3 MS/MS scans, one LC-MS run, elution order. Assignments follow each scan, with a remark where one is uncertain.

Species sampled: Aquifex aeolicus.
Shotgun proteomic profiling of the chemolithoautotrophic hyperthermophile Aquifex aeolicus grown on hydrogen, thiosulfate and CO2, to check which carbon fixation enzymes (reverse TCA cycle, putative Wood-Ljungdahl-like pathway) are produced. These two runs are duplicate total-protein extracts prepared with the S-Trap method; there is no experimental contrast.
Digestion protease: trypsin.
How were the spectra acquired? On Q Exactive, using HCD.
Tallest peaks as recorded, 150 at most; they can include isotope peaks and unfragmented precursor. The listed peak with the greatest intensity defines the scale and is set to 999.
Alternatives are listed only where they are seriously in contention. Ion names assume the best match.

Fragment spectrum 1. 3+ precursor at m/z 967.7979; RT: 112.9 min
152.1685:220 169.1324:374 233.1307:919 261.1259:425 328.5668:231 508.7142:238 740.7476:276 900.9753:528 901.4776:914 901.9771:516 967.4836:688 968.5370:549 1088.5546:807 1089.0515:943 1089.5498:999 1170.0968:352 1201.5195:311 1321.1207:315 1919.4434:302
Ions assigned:
900.9753	y17++
1088.5546	y20++
1170.0968	y21++
261.1259	b2
1321.1207	b24++
233.1307	a2
901.4776	y17++ M+1
901.9771	y17++ M+2
1089.0515	y20++ M+1
1089.5498	y20++ M+2
Best match: M(+15.99)IADDYPYDPEVYNGQRPAASTAVIK via the M+1 peak
Probability correct: 60%
Alternatives: something else (confidence 40%)

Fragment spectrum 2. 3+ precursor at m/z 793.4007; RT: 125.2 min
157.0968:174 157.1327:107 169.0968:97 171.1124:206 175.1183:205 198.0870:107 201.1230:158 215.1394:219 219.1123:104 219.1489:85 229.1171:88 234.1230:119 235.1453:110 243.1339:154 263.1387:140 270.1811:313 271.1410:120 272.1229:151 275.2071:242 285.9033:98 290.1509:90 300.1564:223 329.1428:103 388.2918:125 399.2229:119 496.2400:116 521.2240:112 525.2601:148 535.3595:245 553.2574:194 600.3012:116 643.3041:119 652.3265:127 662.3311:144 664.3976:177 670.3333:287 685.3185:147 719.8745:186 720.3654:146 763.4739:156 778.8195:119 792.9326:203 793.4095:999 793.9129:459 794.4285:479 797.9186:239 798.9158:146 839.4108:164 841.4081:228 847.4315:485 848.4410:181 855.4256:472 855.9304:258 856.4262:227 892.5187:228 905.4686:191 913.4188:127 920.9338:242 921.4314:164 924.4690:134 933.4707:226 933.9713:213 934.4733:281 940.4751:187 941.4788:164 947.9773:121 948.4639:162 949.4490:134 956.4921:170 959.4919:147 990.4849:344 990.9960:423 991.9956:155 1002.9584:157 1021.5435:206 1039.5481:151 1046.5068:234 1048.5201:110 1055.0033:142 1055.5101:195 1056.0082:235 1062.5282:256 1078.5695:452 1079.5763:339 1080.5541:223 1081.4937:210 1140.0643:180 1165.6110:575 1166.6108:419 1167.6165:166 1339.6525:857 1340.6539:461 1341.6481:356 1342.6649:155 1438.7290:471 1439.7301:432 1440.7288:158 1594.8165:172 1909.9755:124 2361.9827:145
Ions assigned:
275.2071	y2
388.2918	y3
535.3595	y4
664.3976	y5
763.4739	y6
892.5187	y7
1021.5435	y8
1078.5695	y9
1165.6110	y10
1339.6525	y11
670.3333	y11++
1438.7290	y12
719.8745	y12++
1594.8165	y14
797.9186	y14++
855.4256	y15++
933.4707	y17++
990.4849	y18++
1055.0033	y19++
1140.0643	y21++
157.0968	b2
270.1811	b3
399.2229	b4
841.4081	b9
940.4751	b10
1039.5481	b11
924.4690	y17-H2O++
1046.5068	y19-NH3++
496.2400	b5-NH3
553.2574	b6-NH3
652.3265	b7-NH3
171.1124	internal GI
201.1230	internal EV-CO
215.1394	internal IE-CO
229.1171	internal EV
243.1339	internal IE
271.1410	internal NGV
272.1229	internal GVD
300.1564	internal GIE
329.1428	internal GVDG
855.9304	y15++ M+1
856.4262	y15++ M+2
933.9713	y17++ M+1
934.4733	y17++ M+2
941.4788	b10 M+1
1055.5101	y19++ M+1
1056.0082	y19++ M+2
1079.5763	y9 M+1
1166.6108	y10 M+1
1167.6165	y10 M+2
1340.6539	y11 M+1
1341.6481	y11 M+2
1439.7301	y12 M+1
1440.7288	y12 M+2
Best match: VGIENGVDGVVC(+71.04)SGEEVEFLKK
Probability correct: 90%

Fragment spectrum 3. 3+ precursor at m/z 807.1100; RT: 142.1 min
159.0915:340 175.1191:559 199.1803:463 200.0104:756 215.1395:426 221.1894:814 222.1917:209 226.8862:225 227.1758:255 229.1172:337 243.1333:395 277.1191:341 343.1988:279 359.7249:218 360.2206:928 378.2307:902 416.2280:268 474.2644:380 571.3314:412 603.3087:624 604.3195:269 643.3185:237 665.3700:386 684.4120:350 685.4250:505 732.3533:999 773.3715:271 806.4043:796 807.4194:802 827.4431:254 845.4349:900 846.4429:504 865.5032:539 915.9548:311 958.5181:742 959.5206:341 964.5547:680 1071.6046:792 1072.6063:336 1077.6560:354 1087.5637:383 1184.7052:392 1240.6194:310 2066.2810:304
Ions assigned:
175.1191	y1
474.2644	y4
603.3087	y5
732.3533	y6
845.4349	y7
958.5181	y8
1087.5637	y9
685.4250	b6
1071.6046	b10
1184.7052	b11
846.4429	y7 M+1
959.5206	y8 M+1
1072.6063	b10 M+1
Best match: VPVILYLSDALFELLEEDALR via the M+1 peak
Probability correct: 99%